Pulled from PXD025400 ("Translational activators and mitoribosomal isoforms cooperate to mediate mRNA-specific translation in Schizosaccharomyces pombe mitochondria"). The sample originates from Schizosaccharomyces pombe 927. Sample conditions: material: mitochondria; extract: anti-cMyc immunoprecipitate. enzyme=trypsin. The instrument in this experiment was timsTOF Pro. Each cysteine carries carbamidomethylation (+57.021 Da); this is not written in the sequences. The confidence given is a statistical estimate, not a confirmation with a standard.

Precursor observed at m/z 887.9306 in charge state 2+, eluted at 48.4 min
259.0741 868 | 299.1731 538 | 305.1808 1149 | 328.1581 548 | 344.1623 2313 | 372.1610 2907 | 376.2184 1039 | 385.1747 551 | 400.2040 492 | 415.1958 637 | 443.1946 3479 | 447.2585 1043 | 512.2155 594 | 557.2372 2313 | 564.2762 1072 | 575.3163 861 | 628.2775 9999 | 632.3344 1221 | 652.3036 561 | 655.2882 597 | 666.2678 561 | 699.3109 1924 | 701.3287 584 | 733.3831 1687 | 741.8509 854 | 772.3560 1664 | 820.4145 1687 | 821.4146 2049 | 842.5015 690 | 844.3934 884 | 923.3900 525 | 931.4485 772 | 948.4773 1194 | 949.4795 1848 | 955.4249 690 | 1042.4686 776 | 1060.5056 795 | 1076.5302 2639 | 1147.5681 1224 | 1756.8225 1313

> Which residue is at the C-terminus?
Lysine (K).

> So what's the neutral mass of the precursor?
The neutral mass is 1773.847 Da, from (m/z − 1.00728) × 2.

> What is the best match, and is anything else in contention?
1. [Gln->pyro-Glu]-QM[Oxidation]IANAAQQSTGQAAASK [firm, 99%]

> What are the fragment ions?
628.2775 (b6), 443.1946 (b4), 372.1610 (b3), 1076.5302 (y11), 344.1623 (a3), 557.2372 (b5), 699.3109 (b7), 733.3831 (y8), 820.4145 (y9), 1147.5681 (y12), 632.3344 (y7), 948.4773 (y10), 305.1808 (y3), 564.2762 (b6-CH4SO), 447.2585 (y5), 376.2184 (y4), 259.0741 (b2), 575.3163 (y6), 1042.4686 (b10), 931.4485 (y10-NH3), 955.4249 (b9), 415.1958 (int AQQS), 328.1581 (int AQQ), 299.1731 (int IAN)

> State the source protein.
Mitochondrial import inner membrane translocase subunit tim16 (pam16, Q9C1W5), residues 28 to 45.

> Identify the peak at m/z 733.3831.
The peak at m/z 733.3831 is y8: the last 8 residues (TGQAAASK), charge 1+.

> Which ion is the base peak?
m/z 628.2775 represents b6, namely the first 6 residues (QMIANA), charge 1+.